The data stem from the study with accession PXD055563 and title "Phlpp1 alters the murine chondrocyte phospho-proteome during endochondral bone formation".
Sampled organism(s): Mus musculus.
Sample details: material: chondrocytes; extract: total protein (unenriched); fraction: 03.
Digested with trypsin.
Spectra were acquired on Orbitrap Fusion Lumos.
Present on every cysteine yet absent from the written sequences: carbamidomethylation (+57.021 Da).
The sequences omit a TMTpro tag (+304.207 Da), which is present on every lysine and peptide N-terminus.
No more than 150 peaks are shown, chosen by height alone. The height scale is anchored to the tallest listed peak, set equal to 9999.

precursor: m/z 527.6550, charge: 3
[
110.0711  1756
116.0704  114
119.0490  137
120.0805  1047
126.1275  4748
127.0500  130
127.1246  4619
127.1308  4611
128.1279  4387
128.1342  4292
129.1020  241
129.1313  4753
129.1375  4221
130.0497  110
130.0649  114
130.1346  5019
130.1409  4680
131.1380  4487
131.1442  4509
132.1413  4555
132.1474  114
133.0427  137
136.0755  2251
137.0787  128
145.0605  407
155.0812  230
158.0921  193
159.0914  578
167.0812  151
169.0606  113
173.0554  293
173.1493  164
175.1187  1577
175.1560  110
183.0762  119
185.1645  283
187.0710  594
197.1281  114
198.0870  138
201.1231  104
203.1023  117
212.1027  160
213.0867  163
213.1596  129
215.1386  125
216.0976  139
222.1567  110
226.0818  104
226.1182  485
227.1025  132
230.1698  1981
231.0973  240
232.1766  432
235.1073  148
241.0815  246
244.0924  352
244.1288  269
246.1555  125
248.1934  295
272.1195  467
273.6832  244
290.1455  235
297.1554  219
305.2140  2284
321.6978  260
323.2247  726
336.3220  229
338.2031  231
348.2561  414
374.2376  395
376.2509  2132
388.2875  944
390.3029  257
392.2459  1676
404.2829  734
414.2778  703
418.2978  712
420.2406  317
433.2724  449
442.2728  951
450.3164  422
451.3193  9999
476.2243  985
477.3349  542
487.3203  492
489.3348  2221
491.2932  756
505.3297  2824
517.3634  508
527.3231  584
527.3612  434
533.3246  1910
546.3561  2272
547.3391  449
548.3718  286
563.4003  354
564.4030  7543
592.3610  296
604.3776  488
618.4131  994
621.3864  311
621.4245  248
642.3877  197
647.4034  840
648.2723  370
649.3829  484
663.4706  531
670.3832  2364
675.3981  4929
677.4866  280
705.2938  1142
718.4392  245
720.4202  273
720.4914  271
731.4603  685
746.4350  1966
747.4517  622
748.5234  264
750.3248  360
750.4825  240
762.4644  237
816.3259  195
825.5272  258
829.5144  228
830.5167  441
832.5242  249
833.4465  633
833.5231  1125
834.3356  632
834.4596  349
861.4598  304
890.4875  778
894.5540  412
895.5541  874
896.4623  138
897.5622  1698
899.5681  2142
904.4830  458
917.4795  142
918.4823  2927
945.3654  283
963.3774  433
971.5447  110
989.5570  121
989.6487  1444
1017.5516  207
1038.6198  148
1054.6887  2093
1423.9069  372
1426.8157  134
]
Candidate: ALGEAN(deam)GVLK
Estimated confidence: 0.99
Modified residues: deamidation on N6
Elemental formula: C58[13C]14H123N13[15N]4O21
Calculated monoisotopic mass: 1579.9431 Da
Bond coverage: 9 of 9
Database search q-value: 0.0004
Taxon: Mus musculus
Order not fixed by the main ion series: none
Interpreted peaks: y1 = 451.3193 | y2 = 564.4030 | reporter ion = 130.1346 | b4 = 675.3981 | reporter ion = 129.1313 | reporter ion = 126.1275 | reporter ion = 130.1409 | reporter ion = 127.1246 | reporter ion = 127.1308 | reporter ion = 132.1413 | reporter ion = 131.1442 | reporter ion = 131.1380 | reporter ion = 128.1279 | reporter ion = 128.1342 | reporter ion = 129.1375 | b7 = 918.4823 | whole tag = 305.2140 | b3 = 546.3561 | b2 = 489.3348 | b1 = 376.2509 | b5 = 746.4350 | a4 = 647.4034 | a7 = 890.4875 | y3 = 663.4706 | a1 = 348.2561 | internal AN(deam)G = 244.0924 | b6 = 861.4598 | y4 = 720.4914 | a5 = 718.4392 | b8 = 1017.5516 | a8 = 989.5570 | reporter ion = 132.1474